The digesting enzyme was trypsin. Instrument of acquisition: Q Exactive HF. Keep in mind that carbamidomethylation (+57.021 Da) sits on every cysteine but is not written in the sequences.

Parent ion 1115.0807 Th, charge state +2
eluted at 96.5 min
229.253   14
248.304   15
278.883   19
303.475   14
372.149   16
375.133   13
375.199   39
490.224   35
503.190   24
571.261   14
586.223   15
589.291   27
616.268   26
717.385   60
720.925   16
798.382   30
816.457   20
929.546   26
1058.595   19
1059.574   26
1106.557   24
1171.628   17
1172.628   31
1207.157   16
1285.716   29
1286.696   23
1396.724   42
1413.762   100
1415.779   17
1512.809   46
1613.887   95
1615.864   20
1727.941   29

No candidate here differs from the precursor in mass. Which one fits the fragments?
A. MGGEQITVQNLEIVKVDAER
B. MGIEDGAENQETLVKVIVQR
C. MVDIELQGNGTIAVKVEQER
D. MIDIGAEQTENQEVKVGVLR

Answer: A
Compare the matched b and y ions: 14 for A, 0 for B, 0 for C and 0 for D.

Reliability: firm
Interpreted peaks: [(1413.762, "y12"), (1613.887, "y14"), (717.385, "y6"), (1512.809, "y13"), (1396.724, "y12-17"), (375.199, "y3"), (490.224, "y4"), (798.382, "b8-18"), (1285.716, "y11"), (589.291, "y5"), (616.268, "b6"), (929.546, "y8"), (503.190, "b5"), (1106.557, "precursor-17^2+"), (816.457, "y7"), (1058.595, "y9"), (372.149, "internal GGEQ"), (375.133, "b4")]